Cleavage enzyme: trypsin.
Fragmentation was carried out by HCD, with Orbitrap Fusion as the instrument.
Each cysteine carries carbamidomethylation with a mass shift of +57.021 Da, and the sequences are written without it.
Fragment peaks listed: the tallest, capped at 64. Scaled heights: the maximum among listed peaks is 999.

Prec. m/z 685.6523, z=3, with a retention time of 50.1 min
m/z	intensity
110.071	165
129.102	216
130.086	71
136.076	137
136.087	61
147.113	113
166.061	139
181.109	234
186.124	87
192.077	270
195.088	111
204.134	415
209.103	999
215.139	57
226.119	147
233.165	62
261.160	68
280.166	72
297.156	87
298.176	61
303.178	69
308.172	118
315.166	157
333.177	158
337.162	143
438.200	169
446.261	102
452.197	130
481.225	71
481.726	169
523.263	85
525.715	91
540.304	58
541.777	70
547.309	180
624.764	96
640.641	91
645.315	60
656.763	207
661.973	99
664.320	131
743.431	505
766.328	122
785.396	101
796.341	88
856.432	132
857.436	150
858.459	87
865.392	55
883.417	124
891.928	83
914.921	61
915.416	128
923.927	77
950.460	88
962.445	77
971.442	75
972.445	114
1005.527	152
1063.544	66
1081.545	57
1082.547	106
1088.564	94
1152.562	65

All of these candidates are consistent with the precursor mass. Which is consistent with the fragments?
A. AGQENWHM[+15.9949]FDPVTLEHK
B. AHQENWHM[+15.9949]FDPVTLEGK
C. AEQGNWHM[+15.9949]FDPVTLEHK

B

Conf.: 0.99
Explained peaks: {"110.071": "immonium H", "129.102": "y1-H2O", "130.086": "y1-NH3", "147.113": "y1", "181.109": "a2", "186.124": "y2-H2O", "204.134": "y2", "209.103": "b2", "215.139": "internal-TL", "280.166": "internal-PVT-H2O", "298.176": "internal-PVT", "315.166": "y3-H2O", "333.177": "y3", "337.162": "b3", "446.261": "y4", "452.197": "b7++", "525.715": "b8++", "540.304": "internal-PVTLE", "547.309": "y5", "645.315": "y11++", "656.763": "b10++", "661.973": "y16+++", "664.320": "p-CH4SO+++", "743.431": "y7", "766.328": "b6", "796.341": "b13-H2O++", "858.459": "y8", "891.928": "y15-CH4SO++", "914.921": "y15-H2O++", "915.416": "y15-NH3++", "923.927": "y15++", "1005.527": "y9", "1088.564": "y10-CH4SO", "1152.562": "y10"}